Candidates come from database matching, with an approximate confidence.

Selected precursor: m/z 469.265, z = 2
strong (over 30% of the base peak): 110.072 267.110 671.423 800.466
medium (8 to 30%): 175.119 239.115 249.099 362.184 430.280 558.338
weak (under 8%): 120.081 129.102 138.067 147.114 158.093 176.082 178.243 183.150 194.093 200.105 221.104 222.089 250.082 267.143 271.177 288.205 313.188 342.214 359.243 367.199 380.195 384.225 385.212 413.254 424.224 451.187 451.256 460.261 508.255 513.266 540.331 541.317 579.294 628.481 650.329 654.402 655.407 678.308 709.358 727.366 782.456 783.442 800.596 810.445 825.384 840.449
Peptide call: HELQAAIR - very high
Chemical formula: C40H68N14O12 | Matched intensity: 89% | Taxon: Caenorhabditis elegans | Measured neutral mass: 936.515 Da
Labelled peaks: [(110.072, "imm. H"), (158.093, "y1-NH3"), (175.119, "y1"), (200.105, "internal QA"), (239.115, "a2"), (249.099, "b2-H2O"), (267.110, "b2"), (271.177, "y2-NH3"), (288.205, "y2"), (313.188, "internal LQA"), (342.214, "y3-NH3"), (359.243, "y3"), (362.184, "b3-H2O"), (380.195, "b3"), (384.225, "internal LQAA"), (413.254, "y4-NH3"), (430.280, "y4"), (460.261, "prec-H2O²⁺"), (508.255, "b4"), (541.317, "y5-NH3"), (558.338, "y5"), (579.294, "b5"), (650.329, "b6"), (654.402, "y6-NH3"), (671.423, "y6"), (782.456, "y7-H2O"), (783.442, "y7-NH3"), (800.466, "y7")]

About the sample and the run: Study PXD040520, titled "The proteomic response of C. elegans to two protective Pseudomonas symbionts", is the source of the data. Sample: Caenorhabditis elegans. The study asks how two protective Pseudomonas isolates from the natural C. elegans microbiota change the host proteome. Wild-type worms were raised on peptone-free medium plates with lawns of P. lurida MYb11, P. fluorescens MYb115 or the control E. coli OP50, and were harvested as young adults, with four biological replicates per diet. Recorded for this sample: material: whole body; genotype: wild type; treatment: Pseudomonas lurida MYb11; time: 12 h post L4 (young adult); medium: peptone-free medium plates. Digested with trypsin. Fragment spectra were generated by HCD and measured on Orbitrap Fusion Lumos.